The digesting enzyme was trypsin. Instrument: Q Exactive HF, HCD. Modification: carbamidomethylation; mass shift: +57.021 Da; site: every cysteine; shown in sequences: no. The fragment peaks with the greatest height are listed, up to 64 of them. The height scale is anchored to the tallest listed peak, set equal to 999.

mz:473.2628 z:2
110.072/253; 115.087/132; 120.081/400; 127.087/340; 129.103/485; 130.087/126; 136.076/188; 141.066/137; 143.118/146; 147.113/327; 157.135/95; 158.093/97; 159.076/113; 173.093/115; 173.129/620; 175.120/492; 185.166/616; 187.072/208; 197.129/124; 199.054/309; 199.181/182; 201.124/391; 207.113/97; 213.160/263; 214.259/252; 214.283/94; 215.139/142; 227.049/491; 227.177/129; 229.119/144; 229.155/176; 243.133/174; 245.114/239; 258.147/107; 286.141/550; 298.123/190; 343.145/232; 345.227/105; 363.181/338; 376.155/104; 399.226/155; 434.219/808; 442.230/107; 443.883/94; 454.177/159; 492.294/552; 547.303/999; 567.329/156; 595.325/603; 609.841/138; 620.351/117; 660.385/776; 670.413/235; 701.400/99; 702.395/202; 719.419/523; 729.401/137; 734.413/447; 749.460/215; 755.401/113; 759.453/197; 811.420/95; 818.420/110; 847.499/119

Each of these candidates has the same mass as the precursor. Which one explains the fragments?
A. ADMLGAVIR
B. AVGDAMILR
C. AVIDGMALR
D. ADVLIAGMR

It's D: ADVLIAGMR.

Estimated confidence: near certain
Explained peaks: 547.30 y5 | 434.22 y4 | 660.39 y6 | 286.14 b3 | 175.12 y1 | 363.18 y3 | 187.07 b2 | 759.45 y7 | 399.23 b4 | 159.08 a2 | 258.15 a3 | 158.09 y1-NH3